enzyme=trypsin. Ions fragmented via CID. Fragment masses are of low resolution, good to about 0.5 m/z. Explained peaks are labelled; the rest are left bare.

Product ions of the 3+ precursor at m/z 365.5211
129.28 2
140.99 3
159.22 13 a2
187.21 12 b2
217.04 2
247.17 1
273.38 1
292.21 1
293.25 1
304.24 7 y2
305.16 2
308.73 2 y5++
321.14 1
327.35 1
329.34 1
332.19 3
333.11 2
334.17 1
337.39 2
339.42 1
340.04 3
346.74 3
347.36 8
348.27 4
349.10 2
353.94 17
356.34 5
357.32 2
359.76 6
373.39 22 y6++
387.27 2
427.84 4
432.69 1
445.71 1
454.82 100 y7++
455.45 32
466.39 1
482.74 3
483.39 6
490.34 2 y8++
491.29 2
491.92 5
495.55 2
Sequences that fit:
* DAYEALKER: near certain, 99%
Modifications: none; Formula: C47H75N13O17; Calculated mass: 1093.5404 Da; Share of listed intensity explained: 54%; Bonds covered: 5 of 8; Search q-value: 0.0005; From protein: Methyltransferase domain-containing protein (SAMN02745229_02741, A0A1M5ZVN8); Protein positions: 358-366; Observed mass: 1093.541 Da